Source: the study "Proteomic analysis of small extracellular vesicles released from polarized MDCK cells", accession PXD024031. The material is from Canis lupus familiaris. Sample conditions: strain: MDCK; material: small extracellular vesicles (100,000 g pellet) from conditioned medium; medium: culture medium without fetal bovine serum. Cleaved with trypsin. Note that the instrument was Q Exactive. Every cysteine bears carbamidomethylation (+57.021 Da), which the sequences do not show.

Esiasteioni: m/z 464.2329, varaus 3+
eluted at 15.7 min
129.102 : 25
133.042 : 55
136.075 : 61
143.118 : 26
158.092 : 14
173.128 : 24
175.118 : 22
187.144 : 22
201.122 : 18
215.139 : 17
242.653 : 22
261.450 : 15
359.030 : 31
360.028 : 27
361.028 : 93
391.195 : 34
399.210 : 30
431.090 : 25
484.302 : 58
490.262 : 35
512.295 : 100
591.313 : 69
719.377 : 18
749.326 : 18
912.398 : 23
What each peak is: 175.118 = y1 +R, 391.195 = y3 +SE, 490.262 = y4 +V, 591.313 = y5 +T, 719.377 = y6 +Q, 399.210 = b5, 512.295 = b6 +I, 158.092 = y1-17, 484.302 = a6, 133.042 = imm C(cam)
Likeliest peptide: GRGGAICQTVSER
Match confidence: 99%
Mods: only the fixed ones
Theoretical neutral mass: 1389.6783 Da
Matched intensity: 49%
Cleavages seen: 7 of 12
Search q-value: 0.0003
Measured neutral mass: 1389.677 Da
Residues whose order the peaks leave open: G1-A5, S11-E12